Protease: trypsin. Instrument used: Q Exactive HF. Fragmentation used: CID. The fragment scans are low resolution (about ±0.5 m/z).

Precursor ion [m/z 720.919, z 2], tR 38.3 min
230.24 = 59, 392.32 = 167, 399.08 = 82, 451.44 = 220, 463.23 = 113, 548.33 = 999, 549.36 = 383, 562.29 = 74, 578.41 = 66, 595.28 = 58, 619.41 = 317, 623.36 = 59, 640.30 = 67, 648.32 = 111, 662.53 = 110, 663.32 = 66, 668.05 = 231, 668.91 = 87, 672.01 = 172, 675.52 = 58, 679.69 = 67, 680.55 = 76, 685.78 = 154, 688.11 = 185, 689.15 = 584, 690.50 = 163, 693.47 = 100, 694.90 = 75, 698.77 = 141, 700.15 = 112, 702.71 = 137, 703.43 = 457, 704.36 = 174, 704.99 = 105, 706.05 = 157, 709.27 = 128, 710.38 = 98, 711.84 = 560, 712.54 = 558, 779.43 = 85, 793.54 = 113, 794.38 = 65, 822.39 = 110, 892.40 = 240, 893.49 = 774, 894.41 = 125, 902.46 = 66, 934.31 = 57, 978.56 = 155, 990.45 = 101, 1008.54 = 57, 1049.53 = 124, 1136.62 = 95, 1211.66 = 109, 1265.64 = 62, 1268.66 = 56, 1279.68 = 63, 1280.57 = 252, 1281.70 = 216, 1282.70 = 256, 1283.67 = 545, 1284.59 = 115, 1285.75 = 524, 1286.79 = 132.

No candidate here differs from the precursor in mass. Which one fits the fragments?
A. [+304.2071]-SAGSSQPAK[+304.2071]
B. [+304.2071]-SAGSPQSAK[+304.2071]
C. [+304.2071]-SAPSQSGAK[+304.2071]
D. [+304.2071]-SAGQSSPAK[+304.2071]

Best fit: D

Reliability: high
Alternative assignments: [+304.2071]-SAGQSSAPK[+304.2071] - very low
Ions assigned (top candidate): 711.84 = precursor-H2O++, 619.41 = y3, 451.44 = y1, 392.32 = b1, 978.56 = y7, 1049.53 = y8, 463.23 = b2, 793.54 = y5, 648.32 = b4, 822.39 = b6, 990.45 = b8, 902.46 = b7-NH3, 794.38 = y5 isotope